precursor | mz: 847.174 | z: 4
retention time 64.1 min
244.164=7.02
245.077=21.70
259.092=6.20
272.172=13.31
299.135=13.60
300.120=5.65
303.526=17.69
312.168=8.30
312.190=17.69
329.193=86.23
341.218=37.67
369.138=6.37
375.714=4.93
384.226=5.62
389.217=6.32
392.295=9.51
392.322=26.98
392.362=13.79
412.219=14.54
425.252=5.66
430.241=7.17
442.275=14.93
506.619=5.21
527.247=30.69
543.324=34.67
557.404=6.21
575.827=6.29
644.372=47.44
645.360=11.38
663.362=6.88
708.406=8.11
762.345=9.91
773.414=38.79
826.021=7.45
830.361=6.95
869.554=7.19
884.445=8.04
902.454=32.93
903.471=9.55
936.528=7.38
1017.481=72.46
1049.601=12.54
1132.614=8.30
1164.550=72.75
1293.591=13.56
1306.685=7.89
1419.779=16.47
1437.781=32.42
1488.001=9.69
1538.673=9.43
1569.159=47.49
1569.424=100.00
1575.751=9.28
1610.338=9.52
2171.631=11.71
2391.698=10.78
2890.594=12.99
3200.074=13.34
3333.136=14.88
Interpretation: KIVEHTDLLTSSLPSNLDEEFDEETTIGPR - confident, 99%
Modifications: none
Calculated mass: 3384.6573 Da
Intensity explained: 56%
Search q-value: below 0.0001
Order taken from the database: K1-T6, S11-L13, P14-E19, P29-R30
Interpreted peaks:
244.164=7.02 = unassigned
245.077=21.70 = internal DE
259.092=6.20 = internal EE
272.172=13.31 = y2
299.135=13.60 = internal PSN
300.120=5.65 = unassigned
303.526=17.69 = unassigned
312.168=8.30 = y3-NH3
312.190=17.69 = unassigned
329.193=86.23 = y3
341.218=37.67 = unassigned
369.138=6.37 = unassigned
375.714=4.93 = unassigned
384.226=5.62 = b10 3+
389.217=6.32 = unassigned
392.295=9.51 = unassigned
392.322=26.98 = unassigned
392.362=13.79 = unassigned
412.219=14.54 = b7 2+
425.252=5.66 = y4-NH3
430.241=7.17 = unassigned
442.275=14.93 = y4
506.619=5.21 = unassigned
527.247=30.69 = internal PSNLD
543.324=34.67 = y5
557.404=6.21 = unassigned
575.827=6.29 = b10 2+
644.372=47.44 = y6
645.360=11.38 = unassigned
663.362=6.88 = unassigned
708.406=8.11 = b6
762.345=9.91 = unassigned
773.414=38.79 = y7
826.021=7.45 = unassigned
830.361=6.95 = unassigned
869.554=7.19 = unassigned
884.445=8.04 = y8-H2O
902.454=32.93 = y8
903.471=9.55 = unassigned
936.528=7.38 = b8
1017.481=72.46 = y9
1049.601=12.54 = b9
1132.614=8.30 = unassigned
1164.550=72.75 = y10
1293.591=13.56 = y11
1306.685=7.89 = b12-H2O
1419.779=16.47 = b13-H2O
1437.781=32.42 = b13
1488.001=9.69 = unassigned
1538.673=9.43 = unassigned
1569.159=47.49 = unassigned
1569.424=100.00 = unassigned
1575.751=9.28 = unassigned
1610.338=9.52 = unassigned
2171.631=11.71 = unassigned
2391.698=10.78 = unassigned
2890.594=12.99 = unassigned
3200.074=13.34 = unassigned
3333.136=14.88 = unassigned

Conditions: The specimen is from Schistosoma mansoni. Sample conditions: material: esophageal fragment; time: adult, 45 days after mouse infection. The enzyme used for digestion was trypsin.